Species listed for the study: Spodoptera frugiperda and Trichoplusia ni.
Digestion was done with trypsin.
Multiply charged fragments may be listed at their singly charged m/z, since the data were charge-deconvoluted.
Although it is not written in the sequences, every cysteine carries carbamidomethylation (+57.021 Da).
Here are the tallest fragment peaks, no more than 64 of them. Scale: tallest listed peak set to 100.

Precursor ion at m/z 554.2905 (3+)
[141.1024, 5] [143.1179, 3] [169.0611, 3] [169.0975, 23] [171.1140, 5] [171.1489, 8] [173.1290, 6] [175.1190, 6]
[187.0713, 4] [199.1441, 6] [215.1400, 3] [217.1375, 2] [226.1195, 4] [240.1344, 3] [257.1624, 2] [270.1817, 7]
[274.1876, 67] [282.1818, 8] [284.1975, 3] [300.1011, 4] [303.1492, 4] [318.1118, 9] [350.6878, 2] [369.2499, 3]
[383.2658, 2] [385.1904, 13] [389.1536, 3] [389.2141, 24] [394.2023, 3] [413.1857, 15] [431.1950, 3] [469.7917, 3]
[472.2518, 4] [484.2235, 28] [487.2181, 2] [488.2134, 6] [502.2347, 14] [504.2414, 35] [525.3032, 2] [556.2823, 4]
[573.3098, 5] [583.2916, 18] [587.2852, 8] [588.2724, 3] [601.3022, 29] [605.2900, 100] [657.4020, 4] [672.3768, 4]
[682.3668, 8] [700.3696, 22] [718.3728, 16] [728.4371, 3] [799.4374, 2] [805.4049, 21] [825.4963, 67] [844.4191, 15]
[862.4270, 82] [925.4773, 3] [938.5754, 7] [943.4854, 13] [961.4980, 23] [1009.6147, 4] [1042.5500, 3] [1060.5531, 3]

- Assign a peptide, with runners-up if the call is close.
  EGMIAVVVGSITN[Deamidated]DVR (firm, 99%)

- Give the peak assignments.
  143.1179 = internal AV-CO | 169.0611 = b(2)-H2O | 171.1140 = internal AV | 171.1489 = internal VV-CO | 175.1190 = y(1) | 187.0713 = b(2) | 199.1441 = internal VV | 215.1400 = internal IT | 257.1624 = y(2)-NH3 | 270.1817 = internal AVV | 274.1876 = y(2) | 284.1975 = internal IAV | 300.1011 = b(3)-H2O | 303.1492 = y(5)²⁺ | 318.1118 = b(3) | 350.6878 = y(6)-H2O²⁺ | 369.2499 = internal AVVV | 383.2658 = internal IAVV | 389.2141 = y(3) | 394.2023 = y(7)-H2O²⁺ | 413.1857 = b(4)-H2O | 431.1950 = b(4) | 484.2235 = b(5)-H2O | 487.2181 = y(4)-NH3 | 502.2347 = b(5) | 504.2414 = y(4) | 573.3098 = a(6) | 583.2916 = b(6)-H2O | 601.3022 = b(6) | 605.2900 = y(5) | 672.3768 = y(13)²⁺ | 700.3696 = b(7) | 718.3728 = y(6) | 799.4374 = b(8) | 805.4049 = y(7) | 844.4191 = y(8)-H2O | 862.4270 = y(8) | 925.4773 = b(10)-H2O | 943.4854 = b(10) | 961.4980 = y(9) | 1042.5500 = y(10)-H2O